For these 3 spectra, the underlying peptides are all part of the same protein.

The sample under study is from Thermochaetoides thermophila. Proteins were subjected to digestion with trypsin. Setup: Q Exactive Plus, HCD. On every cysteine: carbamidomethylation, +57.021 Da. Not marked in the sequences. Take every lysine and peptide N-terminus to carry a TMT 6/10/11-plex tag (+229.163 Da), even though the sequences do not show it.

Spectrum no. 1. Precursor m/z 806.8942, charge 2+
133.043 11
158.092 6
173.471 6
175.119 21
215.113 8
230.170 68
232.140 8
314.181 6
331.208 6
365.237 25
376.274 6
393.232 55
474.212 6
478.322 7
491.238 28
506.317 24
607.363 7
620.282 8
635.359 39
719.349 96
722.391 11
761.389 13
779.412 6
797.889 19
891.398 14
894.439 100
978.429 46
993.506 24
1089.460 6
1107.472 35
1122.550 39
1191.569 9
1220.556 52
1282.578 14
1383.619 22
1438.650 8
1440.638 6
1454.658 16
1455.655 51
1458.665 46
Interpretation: YLESGDVECVGR (near certain)
Interpreted peaks:
y1 175.119
y2 232.140
y3 331.208
y4 491.238
y5 620.282
y6 719.349
y8 891.398
y9 978.429
y10 1107.472
y11 1220.556
b1 393.232
b2 506.317
b3 635.359
b4 722.391
b5 779.412
b6 894.439
b7 993.506
b8 1122.550
b9 1282.578
y1-17 158.092
y2-17 215.113
y3-17 314.181
y4-17 474.212
y10-18 1089.460
a1 365.237
a2 478.322
a3 607.363
precursor-18^2 797.889
immonium C(cam) 133.043
cleaved tag 230.170

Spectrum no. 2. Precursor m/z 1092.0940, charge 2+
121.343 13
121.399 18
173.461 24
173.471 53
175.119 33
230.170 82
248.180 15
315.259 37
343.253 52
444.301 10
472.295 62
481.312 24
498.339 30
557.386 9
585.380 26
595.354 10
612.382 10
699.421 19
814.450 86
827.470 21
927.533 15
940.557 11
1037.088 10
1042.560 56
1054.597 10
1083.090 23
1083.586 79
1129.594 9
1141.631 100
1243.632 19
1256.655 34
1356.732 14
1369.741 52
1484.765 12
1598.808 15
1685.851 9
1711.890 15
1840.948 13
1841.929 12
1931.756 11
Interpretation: IELNDIDSNLSQNPLIR (near certain)
Interpreted peaks:
y1 175.119
y4 498.339
y5 612.382
y7 827.470
y8 940.557
y9 1054.597
y10 1141.631
y11 1256.655
y12 1369.741
y13 1484.765
y14 1598.808
y15 1711.890
y16 1840.948
b1 343.253
b2 472.295
b3 585.380
b4 699.421
b5 814.450
b6 927.533
b7 1042.560
b8 1129.594
b9 1243.632
b13 1685.851
y4-17 481.312
y5-17 595.354
a1 315.259
a2 444.301
a3 557.386
precursor-18^2 1083.090
precursor-17^2 1083.586
cleaved tag 230.170

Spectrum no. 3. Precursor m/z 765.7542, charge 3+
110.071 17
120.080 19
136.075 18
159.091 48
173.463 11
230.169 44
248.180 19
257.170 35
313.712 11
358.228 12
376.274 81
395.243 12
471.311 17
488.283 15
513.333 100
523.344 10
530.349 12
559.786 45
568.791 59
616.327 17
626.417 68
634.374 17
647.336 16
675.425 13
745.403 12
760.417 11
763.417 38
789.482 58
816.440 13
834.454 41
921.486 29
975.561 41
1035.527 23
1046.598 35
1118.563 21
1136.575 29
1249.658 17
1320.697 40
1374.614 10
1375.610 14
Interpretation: QIYEASNTLAWYLHK (near certain)
Interpreted peaks:
y1 376.274
y2 513.333
y2^2 257.170
y3 626.417
y3^2 313.712
y4 789.482
y4^2 395.243
y5 975.561
y5^2 488.283
y6 1046.598
b1 358.228
b2 471.311
b3 634.374
b4 763.417
b5 834.454
b6 921.486
b7 1035.527
b8 1136.575
b9 1249.658
b10 1320.697
b4-18 745.403
b5-18 816.440
b8-18 1118.563
immonium H 110.071
immonium Y 136.075
immonium W 159.091
cleaved tag 230.169

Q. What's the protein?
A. Alpha-aminoadipate reductase (CTHT_0055440, G0SC05, Chaetomium thermophilum).

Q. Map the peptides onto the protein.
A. QIYEASNTLAWYLHK (54-68), YLESGDVECVGR (471-482), IELNDIDSNLSQNPLIR (494-510).

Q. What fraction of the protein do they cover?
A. 44 of 1176 residues (4%).